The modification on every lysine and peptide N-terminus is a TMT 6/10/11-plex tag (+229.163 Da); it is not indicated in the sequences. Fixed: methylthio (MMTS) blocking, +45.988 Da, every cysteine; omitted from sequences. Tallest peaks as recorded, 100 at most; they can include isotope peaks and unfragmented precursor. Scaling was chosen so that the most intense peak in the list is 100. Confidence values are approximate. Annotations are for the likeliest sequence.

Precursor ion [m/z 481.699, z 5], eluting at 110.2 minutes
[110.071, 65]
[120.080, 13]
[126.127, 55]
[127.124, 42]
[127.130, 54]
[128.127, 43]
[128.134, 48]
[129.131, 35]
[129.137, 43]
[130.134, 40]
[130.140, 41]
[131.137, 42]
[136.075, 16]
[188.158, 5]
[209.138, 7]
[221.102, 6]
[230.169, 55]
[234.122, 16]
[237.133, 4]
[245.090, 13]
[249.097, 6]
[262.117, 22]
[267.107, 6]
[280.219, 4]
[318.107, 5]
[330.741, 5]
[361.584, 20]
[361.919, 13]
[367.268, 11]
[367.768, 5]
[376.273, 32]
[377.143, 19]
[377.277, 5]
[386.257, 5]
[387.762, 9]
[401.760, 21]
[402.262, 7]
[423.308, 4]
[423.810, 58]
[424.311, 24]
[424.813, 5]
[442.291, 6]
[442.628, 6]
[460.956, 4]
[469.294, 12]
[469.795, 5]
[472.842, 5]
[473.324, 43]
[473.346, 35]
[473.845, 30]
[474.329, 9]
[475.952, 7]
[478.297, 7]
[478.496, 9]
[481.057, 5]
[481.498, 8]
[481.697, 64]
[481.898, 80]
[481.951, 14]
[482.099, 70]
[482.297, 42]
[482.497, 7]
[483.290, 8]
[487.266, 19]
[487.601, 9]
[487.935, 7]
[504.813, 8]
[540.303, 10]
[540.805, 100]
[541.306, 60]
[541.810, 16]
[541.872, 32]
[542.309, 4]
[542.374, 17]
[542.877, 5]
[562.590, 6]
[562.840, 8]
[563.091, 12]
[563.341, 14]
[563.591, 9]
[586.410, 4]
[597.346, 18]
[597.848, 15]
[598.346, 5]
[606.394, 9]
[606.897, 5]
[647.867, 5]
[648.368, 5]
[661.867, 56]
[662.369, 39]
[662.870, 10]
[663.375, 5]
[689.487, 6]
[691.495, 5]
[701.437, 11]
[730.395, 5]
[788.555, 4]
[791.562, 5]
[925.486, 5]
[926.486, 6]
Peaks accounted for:
376.273  y1
367.268  y2++
423.810  y3++
473.346  y4++
541.872  y5++
361.584  y5+++
606.394  y6++
442.291  y7+++
401.760  b3++
540.805  b5++
597.346  b6++
661.867  b7++
730.395  b8++
487.266  b8+++
478.297  prec-NH3^5
481.697  prec^5
209.138  internal HV-CO
237.133  internal HV
249.097  internal EH-H2O
267.107  internal EH
110.071  imm(H)
136.075  imm(Y)
230.169  cleaved tag
126.127  reporter
127.124  reporter
127.130  reporter
128.127  reporter
128.134  reporter
129.131  reporter
129.137  reporter
130.134  reporter
130.140  reporter
131.137  reporter
361.919  y5+++ M+1
367.768  y2++ M+1
377.277  y1 M+1
402.262  b3++ M+1
424.311  y3++ M+1
424.813  y3++ M+2
442.628  y7+++ M+1
473.845  y4++ M+1
478.496  prec-NH3^5 M+1
481.898  prec^5 M+1
482.099  prec^5 M+2
482.297  prec^5 M+3
487.601  b8+++ M+1
487.935  b8+++ M+2
541.306  b5++ M+1
541.810  b5++ M+2
542.309  b5++ M+3
542.374  y5++ M+1
542.877  y5++ M+2
597.848  b6++ M+1
598.346  b6++ M+2
606.897  y6++ M+1
662.369  b7++ M+1
662.870  b7++ M+2
663.375  b7++ M+3
Candidate: KTNYDIEHVIKK
Match probability: 99%
Modified residues: only the fixed ones | Molecular formula: C99[13C]16H190N22[15N]4O28 | Theoretical neutral mass: 2403.4661 Da | Intensity explained: 81% | Cleavages seen: 8 of 11 | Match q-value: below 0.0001 | Observed mass: 2403.459 Da

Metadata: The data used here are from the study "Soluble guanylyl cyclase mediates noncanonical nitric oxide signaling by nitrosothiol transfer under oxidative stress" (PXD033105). Organisms in this study: Mus musculus and Rattus norvegicus. Protease used: trypsin. MS used: Q Exactive HF.